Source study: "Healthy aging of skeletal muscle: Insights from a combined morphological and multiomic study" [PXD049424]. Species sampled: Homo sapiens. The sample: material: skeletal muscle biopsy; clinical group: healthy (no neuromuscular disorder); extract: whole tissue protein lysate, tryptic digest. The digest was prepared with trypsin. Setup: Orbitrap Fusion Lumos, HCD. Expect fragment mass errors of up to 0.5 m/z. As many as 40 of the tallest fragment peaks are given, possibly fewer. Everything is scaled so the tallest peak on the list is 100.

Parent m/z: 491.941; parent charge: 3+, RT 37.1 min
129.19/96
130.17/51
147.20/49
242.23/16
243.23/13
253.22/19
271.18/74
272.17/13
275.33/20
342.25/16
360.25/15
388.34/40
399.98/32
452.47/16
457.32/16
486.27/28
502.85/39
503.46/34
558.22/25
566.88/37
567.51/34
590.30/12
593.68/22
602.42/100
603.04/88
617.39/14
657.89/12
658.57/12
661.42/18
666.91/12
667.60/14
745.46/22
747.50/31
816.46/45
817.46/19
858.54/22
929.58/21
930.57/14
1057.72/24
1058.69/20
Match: [+27.9949]-LEAQTRPFDLKK
Est. probability: 0.85
Modifications: formylation on the N-terminus | Matched intensity: 50% | Bonds covered: 10 of 11 | Species: Homo sapiens | Neutral mass: 1472.801 Da
Labelled peaks:
| m/z | ion |
|---|---|
| 147.20 | y1 |
| 275.33 | y2 |
| 388.34 | y3 |
| 503.46 | y4 |
| 747.50 | y6 |
| 452.47 | y7++ |
| 502.85 | y8++ |
| 566.88 | y9++ |
| 602.42 | y10++ |
| 666.91 | y11++ |
| 271.18 | b2 |
| 342.25 | b3 |
| 129.19 | y1-H2O |
| 657.89 | y11-H2O++ |
| 253.22 | b2-H2O |